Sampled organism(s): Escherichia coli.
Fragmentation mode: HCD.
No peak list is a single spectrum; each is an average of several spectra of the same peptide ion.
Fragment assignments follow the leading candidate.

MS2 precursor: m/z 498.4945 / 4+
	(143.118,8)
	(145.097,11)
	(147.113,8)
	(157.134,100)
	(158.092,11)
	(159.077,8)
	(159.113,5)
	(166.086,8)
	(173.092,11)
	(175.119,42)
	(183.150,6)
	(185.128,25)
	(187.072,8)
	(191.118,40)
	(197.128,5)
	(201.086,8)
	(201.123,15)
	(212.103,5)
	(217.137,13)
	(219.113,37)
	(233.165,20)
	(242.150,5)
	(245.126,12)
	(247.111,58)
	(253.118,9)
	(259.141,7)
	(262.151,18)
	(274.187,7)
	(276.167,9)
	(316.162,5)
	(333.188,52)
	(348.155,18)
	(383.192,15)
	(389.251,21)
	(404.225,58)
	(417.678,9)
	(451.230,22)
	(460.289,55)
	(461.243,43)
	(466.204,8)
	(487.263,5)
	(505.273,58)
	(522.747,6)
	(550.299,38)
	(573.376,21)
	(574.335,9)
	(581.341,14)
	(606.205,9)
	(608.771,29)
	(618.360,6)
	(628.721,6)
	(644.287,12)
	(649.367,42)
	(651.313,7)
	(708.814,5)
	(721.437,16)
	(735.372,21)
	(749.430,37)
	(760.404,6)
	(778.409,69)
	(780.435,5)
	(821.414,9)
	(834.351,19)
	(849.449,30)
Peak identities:
175.12	y(1)
262.15	y(2)
333.19	y(3)
404.23	y(4)
505.27	y(5)
618.36	y(6)
185.13	b(2)
158.09	y(1)-NH3
245.13	y(2)-NH3
316.16	y(3)-NH3
487.26	y(5)-H2O
157.13	a(2)
Call: AIDEAKDDDTADILTAASR - high
PTMs: none; Formula: C81H135N23O35; Intensity explained: 30%; Backbone bonds with an ion: 7 of 18; Order taken from the database: A1-I2, D3-I13